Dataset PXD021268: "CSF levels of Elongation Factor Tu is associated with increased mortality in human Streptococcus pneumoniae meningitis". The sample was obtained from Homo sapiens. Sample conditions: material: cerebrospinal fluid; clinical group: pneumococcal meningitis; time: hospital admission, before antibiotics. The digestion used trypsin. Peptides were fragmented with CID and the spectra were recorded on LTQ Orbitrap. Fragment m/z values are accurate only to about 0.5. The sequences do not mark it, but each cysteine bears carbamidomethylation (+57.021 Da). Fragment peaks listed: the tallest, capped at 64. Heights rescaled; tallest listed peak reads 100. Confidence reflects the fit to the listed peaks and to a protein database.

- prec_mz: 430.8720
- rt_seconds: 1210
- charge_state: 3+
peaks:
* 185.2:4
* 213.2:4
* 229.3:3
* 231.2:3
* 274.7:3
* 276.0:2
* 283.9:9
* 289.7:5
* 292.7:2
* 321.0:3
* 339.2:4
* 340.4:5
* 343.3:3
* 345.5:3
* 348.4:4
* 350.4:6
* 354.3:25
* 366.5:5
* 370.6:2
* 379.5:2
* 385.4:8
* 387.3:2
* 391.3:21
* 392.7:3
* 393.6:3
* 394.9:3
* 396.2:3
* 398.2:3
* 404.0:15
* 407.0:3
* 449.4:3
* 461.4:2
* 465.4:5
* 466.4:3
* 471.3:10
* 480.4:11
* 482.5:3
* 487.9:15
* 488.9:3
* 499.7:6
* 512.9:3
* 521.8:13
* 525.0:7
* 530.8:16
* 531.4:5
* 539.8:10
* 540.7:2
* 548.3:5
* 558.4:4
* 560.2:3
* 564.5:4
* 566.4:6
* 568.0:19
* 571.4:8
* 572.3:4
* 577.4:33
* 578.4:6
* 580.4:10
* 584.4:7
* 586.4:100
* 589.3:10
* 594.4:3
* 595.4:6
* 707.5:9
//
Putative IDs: {"LVHVEEPHTET": "confident, 99%"}
Mods: none
Calculated mass: 1289.6252 Da
Explained intensity: 52%
Cleavages seen: 6 of 10
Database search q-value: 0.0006
Protein's organism: Homo sapiens
Measured neutral mass: 1289.594 Da
Peptide ends: one end was not made by the enzyme
Residues whose order the peaks leave open: H3-V4, P7-T9
Assigned peaks: b2 = 213.2, y2-18 = 231.2, y5-18(2+) = 283.9, b6(2+) = 354.3, b10(3+) = 391.3, b4 = 449.4, y8(2+) or b8(2+) = 471.3, b9(2+) = 521.8, y9(2+) = 539.8, b10-18(2+) = 577.4, y10-18(2+) = 580.4, y5 = 584.4, b10(2+) = 586.4, y10(2+) = 589.3, b6 = 707.5